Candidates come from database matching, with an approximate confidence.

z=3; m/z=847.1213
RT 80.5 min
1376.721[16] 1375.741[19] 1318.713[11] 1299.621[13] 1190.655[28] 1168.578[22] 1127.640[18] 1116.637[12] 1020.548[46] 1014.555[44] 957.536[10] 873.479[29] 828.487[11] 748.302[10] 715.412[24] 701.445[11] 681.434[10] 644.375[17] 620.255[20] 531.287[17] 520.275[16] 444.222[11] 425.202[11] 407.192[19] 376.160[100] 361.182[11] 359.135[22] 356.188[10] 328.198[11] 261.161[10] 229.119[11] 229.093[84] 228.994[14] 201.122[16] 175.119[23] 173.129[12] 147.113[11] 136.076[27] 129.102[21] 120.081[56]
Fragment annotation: 175.119: y1 | 361.182: y3 | 531.287: y5 | 644.375: y6 | 681.434: b7 | 715.412: y7 | 828.487: y8 | 957.536: y9 | 1014.555: y10 | 1127.640: y11 | 1168.578: b12 | 1299.621: b13
Sequences that fit:
1. ILGAQVVGEDADMLIGELALAVGER, secure, 99%
PTMs: none
Formula: C110H187N29O37S
Monoisotopic mass: 2538.3363 Da
Explained intensity: 25%
Cleavages seen: 12 of 24
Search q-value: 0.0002
Order taken from the database: I1-V7, G8-D12, A21-V22, G23-E24
Probable co-eluting peptide: FGIGGAGLFGDLQALTR/2 at m/z 846.96, with 873.479: y8 | 1020.548: y9 | 1190.655: y11 | 1318.713: y13

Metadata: Conditions of this sample: organism: Metallosphaera javensis; material: whole cells; treatment: none (host monoculture). The proteins were cleaved with trypsin. Spectra were recorded on Orbitrap Exploris 480 using HCD fragmentation.